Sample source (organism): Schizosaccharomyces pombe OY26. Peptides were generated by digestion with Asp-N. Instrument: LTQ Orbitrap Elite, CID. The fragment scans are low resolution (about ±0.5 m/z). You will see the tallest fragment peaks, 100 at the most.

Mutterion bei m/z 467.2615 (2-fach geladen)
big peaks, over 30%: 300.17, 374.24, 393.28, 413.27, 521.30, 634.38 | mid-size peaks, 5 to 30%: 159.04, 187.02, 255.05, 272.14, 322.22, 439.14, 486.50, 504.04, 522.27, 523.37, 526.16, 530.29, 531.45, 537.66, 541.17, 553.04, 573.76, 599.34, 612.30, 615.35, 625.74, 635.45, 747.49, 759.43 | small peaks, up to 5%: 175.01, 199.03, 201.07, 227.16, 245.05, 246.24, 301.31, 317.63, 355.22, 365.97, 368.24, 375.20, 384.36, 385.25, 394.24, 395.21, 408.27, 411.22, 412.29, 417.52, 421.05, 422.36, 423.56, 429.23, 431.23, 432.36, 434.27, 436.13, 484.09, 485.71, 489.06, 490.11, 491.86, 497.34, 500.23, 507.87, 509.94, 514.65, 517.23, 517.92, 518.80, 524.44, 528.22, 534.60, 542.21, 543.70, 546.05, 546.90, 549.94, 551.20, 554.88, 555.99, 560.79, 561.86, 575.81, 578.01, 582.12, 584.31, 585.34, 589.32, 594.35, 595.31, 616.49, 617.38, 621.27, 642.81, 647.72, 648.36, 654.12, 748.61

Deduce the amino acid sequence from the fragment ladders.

The precursor at m/z 467.2615 with charge 2+ has a neutral mass of 932.508 Da.

y ladder as read from the C-terminus, with water plus a proton (19.018) as the base:
y2 322.22: +303.20 = maybe F + R, or M(+15.99) + R; order not shown
y3 393.28: +71.06 = A
y4 521.30: +128.02 = K/Q
y5 634.38: +113.08 = L/I
y6 747.49: +113.11 = L/I
Gap from the last y ion to MH+: 186.03 = maybe W, or A + D, or E + G, or S + V; order not shown

For the b series, read from the N-terminus and start from a proton (1.007):
b(n) 187.02: +186.01 = maybe W, or A + D, or E + G, or S + V; order not shown
b(n) 300.17: +113.15 = L/I
b(n) 413.27: +113.10 = L/I
b(n) 541.17: +127.90 = K/Q
b(n) 612.30: +71.13 = A
b(n) 759.43: +147.13 = F
Spacing between the final b ion and MH+ minus water: 156.08 = R

Reading, N- to C-terminus: [186.01 Da]LL(K/Q)AFR (unresolved stretches are given as masses). Leu and Ile weigh the same, so both are written L.

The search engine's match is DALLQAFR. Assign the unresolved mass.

The gap of 186.01 is DA, calculated 186.064.
Total: 932.508 Da calculated, 932.508 Da from the precursor.

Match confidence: 99%
Peak labels:
- 521.30: y4
- 634.38: y5
- 300.17: b3
- 413.27: b4
- 393.28: y3
- 374.24: y6(2+)
- 523.37: b5-H2O
- 322.22: y2
- 747.49: y6
- 187.02: b2
- 612.30: b6
- 541.17: b5
- 522.27: y4 M+1
- 635.45: y5 M+1
- 159.04: a2
- 272.14: a3
- 759.43: b7
- 524.44: b5-H2O M+1
- 395.21: b4-H2O
- 617.38: y5-NH3
- 394.24: y3 M+1
- 595.31: b6-NH3
- 542.21: b5 M+1
- 748.61: y6 M+1
- 594.35: b6-H2O